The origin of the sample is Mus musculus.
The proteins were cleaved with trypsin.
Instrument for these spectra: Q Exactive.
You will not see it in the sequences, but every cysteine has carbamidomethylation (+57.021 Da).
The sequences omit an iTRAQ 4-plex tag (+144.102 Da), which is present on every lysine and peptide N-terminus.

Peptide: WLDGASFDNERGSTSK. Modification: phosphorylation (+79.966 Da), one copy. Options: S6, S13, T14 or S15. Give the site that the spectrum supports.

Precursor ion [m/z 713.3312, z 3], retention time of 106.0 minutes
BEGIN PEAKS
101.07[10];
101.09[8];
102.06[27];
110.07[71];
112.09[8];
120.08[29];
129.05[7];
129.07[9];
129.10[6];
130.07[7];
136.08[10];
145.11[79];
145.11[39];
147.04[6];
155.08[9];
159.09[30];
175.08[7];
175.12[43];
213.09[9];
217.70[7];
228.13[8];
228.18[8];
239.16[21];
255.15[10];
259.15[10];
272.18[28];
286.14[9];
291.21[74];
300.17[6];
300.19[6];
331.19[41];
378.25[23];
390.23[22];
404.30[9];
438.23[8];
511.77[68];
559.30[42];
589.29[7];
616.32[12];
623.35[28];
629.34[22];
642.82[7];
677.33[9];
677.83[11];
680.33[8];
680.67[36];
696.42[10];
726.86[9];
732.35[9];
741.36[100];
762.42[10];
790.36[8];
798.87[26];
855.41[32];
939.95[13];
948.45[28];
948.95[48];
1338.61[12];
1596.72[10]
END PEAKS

The modification sits at S6, so the peptide is WLDGAS[+79.9663]FDNERGSTSK. Putting the modification on S6 matches y6^2 at 390.23, y8^2 at 511.77 and y5 at 623.35; putting it on S13 does not. The evidence from y6^2 at 390.23, y8^2 at 511.77 and y5 at 623.35 fits S6 and not T14. The fragment evidence, y2 at 378.25, y8^2 at 511.77 and y5 at 623.35, agrees with S6 but not with S15.

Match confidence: 99%
Matched peaks:
| m/z | ion |
|---|---|
| 101.07 | int(GA-CO) |
| 102.06 | E immonium |
| 112.09 | R-NH3 immonium |
| 120.08 | F immonium |
| 129.07 | int(GA) |
| 145.11 | tag ion |
| 159.09 | W immonium |
| 286.14 | int(LDG) |
| 291.21 | y1 |
| 331.19 | b1 |
| 378.25 | y2 |
| 390.23 | y6^2 |
| 511.77 | y8^2 |
| 559.30 | b3 |
| 616.32 | b4 |
| 623.35 | y5 |
| 642.82 | y10^2 |
| 677.33 | y11-H3PO4^2 |
| 677.83 | y11-H3PO4^2 13C |
| 680.67 | p-H3PO4^3 |
| 741.36 | y13-H3PO4^2 |
| 762.42 | y6-NH3 |
| 798.87 | y14-H3PO4^2 |
| 855.41 | y15-H3PO4^2 |